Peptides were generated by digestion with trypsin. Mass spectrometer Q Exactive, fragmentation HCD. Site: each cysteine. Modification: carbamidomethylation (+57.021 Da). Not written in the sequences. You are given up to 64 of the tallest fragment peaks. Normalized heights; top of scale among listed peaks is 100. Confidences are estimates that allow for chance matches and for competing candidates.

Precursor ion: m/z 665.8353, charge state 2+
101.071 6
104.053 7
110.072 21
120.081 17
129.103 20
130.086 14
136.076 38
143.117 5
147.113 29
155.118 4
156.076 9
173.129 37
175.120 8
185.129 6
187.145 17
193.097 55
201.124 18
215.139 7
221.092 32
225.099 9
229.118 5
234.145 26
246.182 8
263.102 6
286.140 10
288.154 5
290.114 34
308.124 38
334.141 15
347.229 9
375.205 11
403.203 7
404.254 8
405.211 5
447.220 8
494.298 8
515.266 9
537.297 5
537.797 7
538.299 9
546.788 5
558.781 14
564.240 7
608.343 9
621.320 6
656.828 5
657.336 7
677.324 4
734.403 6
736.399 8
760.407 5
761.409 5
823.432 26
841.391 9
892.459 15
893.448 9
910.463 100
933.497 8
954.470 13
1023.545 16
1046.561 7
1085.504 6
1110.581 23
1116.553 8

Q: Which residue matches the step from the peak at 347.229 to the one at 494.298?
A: The two peaks differ by 147.069; this matches phenylalanine (F), residue mass 147.068.

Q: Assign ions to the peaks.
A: y1 +K at 147.113 | y2 +S at 234.145 | y3 +L at 347.229 | y4 +F at 494.298 | y5 +N at 608.343 | y6 +Q at 736.399 | y7 +S at 823.432 | y8 +S at 910.463 | y9 +I at 1023.545 | y10 +S at 1110.581 | b2 +GY at 221.092 | b3 +S at 308.124 | y1-H2O at 129.103 | y1-NH3 at 130.086 | y8-H2O at 892.459 | y8-NH3^2 at 447.220 | y10-H2O^2 at 546.788 | b3-H2O at 290.114 | b4-H2O at 403.203 | a2 at 193.097 | precursor-H2O^2 at 656.828 | int SI-CO at 173.129 | int SI at 201.124 | int SIS at 288.154 | int NFL at 375.205 | immonium Q at 101.071 | immonium F at 120.081 | immonium Y at 136.076

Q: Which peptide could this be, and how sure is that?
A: GYSISSQNFLSK
How sure: 99%

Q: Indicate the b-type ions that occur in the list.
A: b2 and b3.

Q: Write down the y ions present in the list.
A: y1, y2, y3, y4, y5, y6, y7, y8, y9 and y10.

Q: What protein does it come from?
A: AFG1 like ATPase (AFG1L, A0A8V0YNR8, Gallus gallus), residues 202 to 213.